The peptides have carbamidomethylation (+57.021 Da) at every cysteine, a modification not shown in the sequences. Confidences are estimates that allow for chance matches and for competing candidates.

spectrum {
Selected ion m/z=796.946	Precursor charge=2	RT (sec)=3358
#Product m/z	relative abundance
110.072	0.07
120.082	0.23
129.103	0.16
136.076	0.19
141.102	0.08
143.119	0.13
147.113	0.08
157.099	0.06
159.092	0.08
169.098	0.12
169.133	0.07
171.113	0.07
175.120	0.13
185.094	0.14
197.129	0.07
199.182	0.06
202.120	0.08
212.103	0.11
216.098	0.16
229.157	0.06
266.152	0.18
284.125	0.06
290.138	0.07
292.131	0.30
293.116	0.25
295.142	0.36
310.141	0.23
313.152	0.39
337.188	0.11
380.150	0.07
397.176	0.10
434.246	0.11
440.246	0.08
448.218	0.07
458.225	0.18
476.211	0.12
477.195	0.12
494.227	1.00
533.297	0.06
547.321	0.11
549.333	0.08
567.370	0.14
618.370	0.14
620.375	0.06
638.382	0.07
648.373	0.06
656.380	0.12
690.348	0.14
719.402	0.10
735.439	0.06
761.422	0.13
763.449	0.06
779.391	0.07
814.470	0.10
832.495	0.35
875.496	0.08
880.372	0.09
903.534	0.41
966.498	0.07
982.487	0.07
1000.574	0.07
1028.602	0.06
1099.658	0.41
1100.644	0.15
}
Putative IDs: {"APPAPALTLAPVPSQY": "99%"}
Modified residues: none
Explained intensity: 64%
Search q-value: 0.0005
Cleavage: one end was not made by the enzyme
Order taken from the database: A1-P2, A6-L7, Q15-Y16
Fragment assignments: 310.141 is y2 | 397.176 is y3 | 494.227 is y4 | 690.348 is y6 | 169.098 is b2 | 266.152 is b3 | 337.188 is b4 | 434.246 is b5 | 618.370 is b7 | 719.402 is b8 | 832.495 is b9 | 903.534 is b10 | 1000.574 is b11 | 1099.658 is b12 | 292.131 is y2-H2O | 293.116 is y2-NH3 | 380.150 is y3-NH3 | 476.211 is y4-H2O | 477.195 is y4-NH3 | 141.102 is a2 | 157.099 is internal PS-CO | 169.133 is internal PV-CO | 185.094 is internal PS | 197.129 is internal PV | 216.098 is internal SQ | 295.142 is internal PSQ-H2O | 313.152 is internal PSQ | 136.076 is Y immonium

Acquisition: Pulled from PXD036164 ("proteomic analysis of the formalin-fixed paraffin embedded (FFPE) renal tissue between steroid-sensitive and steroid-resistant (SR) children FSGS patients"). This sample is of Homo sapiens origin. Experimental condition: material: kidney biopsy, formalin-fixed paraffin-embedded; clinical group: focal segmental glomerulosclerosis (children). Proteolysis was carried out with trypsin. The measurements used Q Exactive HF as the mass spectrometer and HCD for fragmentation.